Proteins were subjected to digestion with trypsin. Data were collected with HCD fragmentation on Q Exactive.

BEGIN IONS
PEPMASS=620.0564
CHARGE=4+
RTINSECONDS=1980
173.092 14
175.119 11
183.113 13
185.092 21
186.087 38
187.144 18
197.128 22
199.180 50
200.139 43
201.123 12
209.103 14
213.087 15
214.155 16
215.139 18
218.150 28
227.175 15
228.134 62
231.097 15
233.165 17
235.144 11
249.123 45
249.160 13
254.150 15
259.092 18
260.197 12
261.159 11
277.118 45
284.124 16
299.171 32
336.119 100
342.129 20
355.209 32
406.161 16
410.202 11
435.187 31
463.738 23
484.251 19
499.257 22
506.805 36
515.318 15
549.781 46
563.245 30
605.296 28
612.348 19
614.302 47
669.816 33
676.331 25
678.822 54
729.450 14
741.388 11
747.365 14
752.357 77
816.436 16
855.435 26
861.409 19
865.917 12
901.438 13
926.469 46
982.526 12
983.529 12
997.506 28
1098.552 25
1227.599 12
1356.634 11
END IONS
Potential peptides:
  DGYVQIANIFEETAANEKEHAK (secure, 99%)
PTMs: none | Molecular formula: C108H165N29O38 | Monoisotopic mass: 2476.1870 Da | Error: +3.8 ppm | Matched intensity: 76% | Bonds covered: 18 of 21 | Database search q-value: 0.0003 | Precursor neutral mass: 2476.196 Da | Residues whose order the peaks leave open: D1-Y3, A21-K22
Identified fragments: 173.092 int. TA, 186.087 int. AN, 200.139 y2-H2O+, 201.123 y2-NH3+, 209.103 int. HA, 213.087 int. ET-H2O, 218.150 y2+, 228.134 int. VQ, 231.097 int. ET, 233.165 int. IF-CO, 249.123 int. FE-CO, 259.092 int. EE, 261.159 int. IF, 277.118 int. FE, 299.171 int. IAN, 336.119 b3+, 355.209 y3+, 406.161 int. FEE, 435.187 b4+, 463.738 y8++, 484.251 y4+, 499.257 y9++, 549.781 y10++, 563.245 b5+, 605.296 y11-H2O++, 612.348 y5+, 614.302 y11++, 669.816 y12-H2O++, 676.331 b6+, 678.822 y12++, 741.388 y6+, 747.365 b7+, 752.357 y13++, 855.435 y7+, 861.409 b8+, 865.917 y15++, 901.438 y16++, 926.469 y8+, 997.506 y9+, 1098.552 y10+, 1227.599 y11+, 1356.634 y12+